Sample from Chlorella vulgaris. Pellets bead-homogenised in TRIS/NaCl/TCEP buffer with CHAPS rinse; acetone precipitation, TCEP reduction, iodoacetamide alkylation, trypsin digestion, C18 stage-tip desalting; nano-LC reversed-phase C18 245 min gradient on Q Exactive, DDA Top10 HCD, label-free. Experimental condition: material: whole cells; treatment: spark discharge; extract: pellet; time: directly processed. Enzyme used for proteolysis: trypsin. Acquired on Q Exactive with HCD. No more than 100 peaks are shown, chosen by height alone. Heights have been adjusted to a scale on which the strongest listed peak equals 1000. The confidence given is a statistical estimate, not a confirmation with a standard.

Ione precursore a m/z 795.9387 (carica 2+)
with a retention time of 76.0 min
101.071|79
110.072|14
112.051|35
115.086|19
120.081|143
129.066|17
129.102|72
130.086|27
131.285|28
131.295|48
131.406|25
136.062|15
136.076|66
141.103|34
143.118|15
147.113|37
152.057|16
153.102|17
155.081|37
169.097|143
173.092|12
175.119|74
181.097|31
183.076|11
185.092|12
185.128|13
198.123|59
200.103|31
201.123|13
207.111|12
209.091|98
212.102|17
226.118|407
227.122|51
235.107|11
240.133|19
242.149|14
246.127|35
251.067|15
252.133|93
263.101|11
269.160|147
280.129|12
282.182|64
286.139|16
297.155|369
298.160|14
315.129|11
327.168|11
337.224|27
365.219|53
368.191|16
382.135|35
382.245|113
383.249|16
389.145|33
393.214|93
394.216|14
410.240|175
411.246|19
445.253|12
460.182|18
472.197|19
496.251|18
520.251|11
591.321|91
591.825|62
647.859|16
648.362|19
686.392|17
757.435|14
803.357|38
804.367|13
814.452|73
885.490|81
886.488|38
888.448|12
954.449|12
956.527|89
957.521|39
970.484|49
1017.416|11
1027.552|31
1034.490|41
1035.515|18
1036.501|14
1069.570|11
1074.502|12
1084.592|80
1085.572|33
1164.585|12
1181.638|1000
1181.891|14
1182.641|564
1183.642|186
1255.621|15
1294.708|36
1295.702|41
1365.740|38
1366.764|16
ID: (+57.02)-APALPGAAAGALQGAAAR
Est. probability: 85%
Could also be: anything else, 15%
Modified residues: carbamidomethylation on the N-terminus
Precursor mass error: -0.6 ppm
Intensity explained: 72%
Taxon: Chlorella vulgaris
Observed mass: 1589.863 Da
Order not fixed by the main ion series: L12-Q13, G14-A17
Assigned peaks: y1 at 175.119, y5 at 445.253, y7 at 686.392, y8 at 757.435, y9 at 814.452, y10 at 885.490, y11 at 956.527, y12 at 1027.552, y13 at 1084.592, y14 at 1181.638, y14^2 at 591.321, y15 at 1294.708, y15^2 at 647.859, y16 at 1365.740, b1 at 129.066, b2 at 226.118, b3 at 297.155, b4 at 410.240, a1 at 101.071, a2 at 198.123, a3 at 269.160, a4 at 382.245, int PA-CO at 141.103, int PG at 155.081, int PA at 169.097, int AL at 185.128, int GAA at 200.103, int LQ at 242.149, int PAL at 282.182, int PGAAA at 368.191, b2 M+1 at 227.122, b3 M+1 at 298.160, a4 M+1 at 383.249, b4 M+1 at 411.246, y14^2 M+1 at 591.825, y15^2 M+1 at 648.362, y10 M+1 at 886.488, y14 M+1 at 1182.641, y14 M+2 at 1183.642, y15 M+1 at 1295.702